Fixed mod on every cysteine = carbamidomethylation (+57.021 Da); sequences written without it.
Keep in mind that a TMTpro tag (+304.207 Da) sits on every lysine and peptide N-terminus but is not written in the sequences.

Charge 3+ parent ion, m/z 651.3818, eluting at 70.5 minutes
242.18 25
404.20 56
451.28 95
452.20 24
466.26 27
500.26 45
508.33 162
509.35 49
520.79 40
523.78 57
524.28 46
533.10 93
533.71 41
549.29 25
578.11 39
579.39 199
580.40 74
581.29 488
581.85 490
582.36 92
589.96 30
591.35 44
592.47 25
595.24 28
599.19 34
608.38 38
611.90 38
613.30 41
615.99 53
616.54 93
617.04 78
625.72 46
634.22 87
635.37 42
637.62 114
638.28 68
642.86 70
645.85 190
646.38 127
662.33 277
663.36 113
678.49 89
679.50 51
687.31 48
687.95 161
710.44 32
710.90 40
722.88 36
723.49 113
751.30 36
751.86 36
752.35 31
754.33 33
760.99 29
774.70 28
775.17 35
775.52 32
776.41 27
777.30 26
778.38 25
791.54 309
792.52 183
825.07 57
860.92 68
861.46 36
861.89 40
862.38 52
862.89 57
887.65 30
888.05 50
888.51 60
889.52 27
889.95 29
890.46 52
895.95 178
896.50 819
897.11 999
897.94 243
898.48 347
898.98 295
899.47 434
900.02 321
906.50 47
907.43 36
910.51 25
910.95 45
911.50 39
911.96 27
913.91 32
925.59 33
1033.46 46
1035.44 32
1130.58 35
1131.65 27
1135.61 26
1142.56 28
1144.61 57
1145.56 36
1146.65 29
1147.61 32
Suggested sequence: VEELRDDIVAGK - near certain, 99%
Modified residues: only the fixed ones | Elemental formula: C73[13C]14H148N18[15N]4O27 | Calculated monoisotopic mass: 1951.1235 Da | Mass error: +0.0 ppm | Bonds covered: 10 of 11 | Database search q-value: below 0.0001 | Species: Streptomyces formicae | Observed mass: 1951.124 Da | Order not shown by the fragments: R5-D6
Identified fragments:
451.28	y1
508.33	y2
579.39	y3
678.49	y4
791.54	y5
906.50	y6
645.85	y9++
710.44	y10++
404.20	b1
662.33	b3
775.52	b4
523.78	b6++
581.29	b7++
687.31	b9++
722.88	b10++
637.62	b8++ or y9-NH3++
452.20	y1 isotope
509.35	y2 isotope
580.40	y3 isotope
663.36	b3 isotope
679.50	y4 isotope
792.52	y5 isotope

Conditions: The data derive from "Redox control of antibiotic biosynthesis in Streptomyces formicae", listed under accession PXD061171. The sample originates from Streptomyces formicae. Experimental condition: material: whole-cell biomass; medium: SFM agar; time: 5 days growth. Protein digestion was performed with trypsin. MS/MS on Orbitrap Eclipse, fragmentation by CID. Fragments were measured at unit resolution, so match them within 0.5 m/z.